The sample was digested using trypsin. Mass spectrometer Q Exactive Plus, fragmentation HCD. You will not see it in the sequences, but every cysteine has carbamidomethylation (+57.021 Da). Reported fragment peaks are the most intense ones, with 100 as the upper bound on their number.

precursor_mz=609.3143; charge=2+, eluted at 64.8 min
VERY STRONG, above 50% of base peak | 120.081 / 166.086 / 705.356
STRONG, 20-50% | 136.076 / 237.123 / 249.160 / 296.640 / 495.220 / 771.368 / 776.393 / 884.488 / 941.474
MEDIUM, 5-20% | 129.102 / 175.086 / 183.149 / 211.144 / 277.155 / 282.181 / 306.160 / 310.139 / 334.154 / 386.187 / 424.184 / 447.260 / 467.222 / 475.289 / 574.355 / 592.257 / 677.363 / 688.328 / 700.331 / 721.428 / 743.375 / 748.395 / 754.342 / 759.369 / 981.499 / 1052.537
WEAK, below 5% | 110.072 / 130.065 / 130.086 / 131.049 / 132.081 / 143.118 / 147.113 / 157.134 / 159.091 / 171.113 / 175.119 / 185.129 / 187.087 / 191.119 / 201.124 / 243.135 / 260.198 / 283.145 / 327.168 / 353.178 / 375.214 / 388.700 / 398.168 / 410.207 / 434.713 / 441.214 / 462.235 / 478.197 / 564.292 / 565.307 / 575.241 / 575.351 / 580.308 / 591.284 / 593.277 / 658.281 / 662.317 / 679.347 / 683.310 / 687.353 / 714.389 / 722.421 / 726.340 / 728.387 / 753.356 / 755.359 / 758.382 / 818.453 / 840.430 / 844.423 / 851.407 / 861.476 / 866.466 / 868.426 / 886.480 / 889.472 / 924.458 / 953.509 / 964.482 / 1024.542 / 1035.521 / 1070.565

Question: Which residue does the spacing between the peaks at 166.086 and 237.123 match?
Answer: They sit 71.037 apart, and that matches alanine (A) (residue mass 71.037).

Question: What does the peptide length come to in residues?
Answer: 11 residues in total.

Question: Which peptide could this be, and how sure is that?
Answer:
1) LYPPDNAPLAF: 99%

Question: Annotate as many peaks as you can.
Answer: 166.09 y1, 237.12 y2, 447.26 y4, 844.42 y8, 941.47 y9, 277.16 b2, 700.33 b6, 771.37 b7, 868.43 b8, 981.50 b9, 1052.54 b10, 683.31 b6-NH3, 753.36 b7-H2O, 754.34 b7-NH3, 964.48 b9-NH3, 1035.52 b10-NH3, 249.16 a2, 743.38 a7, 840.43 a8, 953.51 a9, 1024.54 a10, 157.13 int(LA-CO), 183.15 int(PL-CO), 185.13 int(LA), 211.14 int(PL), 282.18 int(APL), 310.14 int(PPD), 398.17 int(PDNA), 424.18 int(PPDN), 495.22 int(PPDNA), 120.08 immonium F, 136.08 immonium Y

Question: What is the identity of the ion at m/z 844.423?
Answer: The ion at m/z 844.423 is y8, corresponding to the last 8 residues (PDNAPLAF), charge 1+.

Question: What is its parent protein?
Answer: Isoform 2 of Splicing regulatory glutamine/lysine-rich protein 1 (SREK1, Q8WXA9-2), residues 50 to 60.